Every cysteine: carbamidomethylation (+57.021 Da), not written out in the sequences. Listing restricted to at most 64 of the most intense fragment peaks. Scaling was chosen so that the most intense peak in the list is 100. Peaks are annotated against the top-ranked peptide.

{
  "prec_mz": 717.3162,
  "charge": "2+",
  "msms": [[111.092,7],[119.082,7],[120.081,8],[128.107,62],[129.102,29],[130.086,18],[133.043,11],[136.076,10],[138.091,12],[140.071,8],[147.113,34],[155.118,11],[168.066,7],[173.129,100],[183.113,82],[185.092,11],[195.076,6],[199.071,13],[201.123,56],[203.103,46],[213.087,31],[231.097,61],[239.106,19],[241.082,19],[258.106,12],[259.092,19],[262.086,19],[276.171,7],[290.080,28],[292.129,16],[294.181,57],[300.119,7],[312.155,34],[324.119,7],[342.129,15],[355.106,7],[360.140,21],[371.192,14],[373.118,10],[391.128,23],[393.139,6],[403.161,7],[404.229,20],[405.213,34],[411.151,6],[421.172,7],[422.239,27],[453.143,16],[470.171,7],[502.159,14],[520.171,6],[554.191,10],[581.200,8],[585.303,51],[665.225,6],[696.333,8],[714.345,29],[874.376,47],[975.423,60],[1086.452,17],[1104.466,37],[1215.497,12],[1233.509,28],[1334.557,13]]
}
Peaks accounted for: y1 +K = 147.11, y2 +F = 294.18, y3 +Q = 422.24, y4 +Y = 585.30, y5 +E = 714.35, y6 +C = 874.38, y7 +T = 975.42, y8 +E = 1104.47, y9 +E = 1233.51, y10 +T = 1334.56, b2 +VT = 201.12, y1-18 = 129.10, y1-17 = 130.09, y2-18 = 276.17, y3-18 = 404.23, y3-17 = 405.21, y5-18 = 696.33, y8-18 = 1086.45, y9-18 = 1215.50, b2-18 = 183.11, b3-18 = 312.16, a2 = 173.13, int(TE-28) = 203.10, int(TE-18) = 213.09, int(TE) = 231.10, int(EE-18) = 241.08, int(EE) = 259.09, int(TC) = 262.09, int(CE) = 290.08, int(YQ) = 292.13, int(TEE-18) = 342.13, int(TEE) = 360.14, int(ETC-18) = 373.12, int(ETC) = 391.13, int(EYQ-18) = 403.16, int(EYQ) = 421.17, int(CEY) = 453.14, int(EETC) = 520.17, int(TCEY) = 554.19, int(CEYQ) = 581.20, F immonium = 120.08, C(cam) immonium = 133.04, Y immonium = 136.08
Possible identities:
1) VTEETCEYQFK: confident
Modifications: only the fixed ones
Formula: C62H92N14O23S
Theoretical neutral mass: 1432.6180 Da
Matched intensity: 83%
Bonds covered: 10 of 10
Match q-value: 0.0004

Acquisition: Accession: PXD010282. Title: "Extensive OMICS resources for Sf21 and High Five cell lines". Species in the dataset: Spodoptera frugiperda and Trichoplusia ni. The sample: strain: Sf21; material: cells; extract: tryptic peptides, high pH reversed-phase prefractionated; method: MaxQuant Andromeda peak list, HCD FTMS. Peptides were generated by digestion with trypsin. These are deconvoluted peaks, so an ion of higher charge, the precursor included, can appear at its 1+ m/z.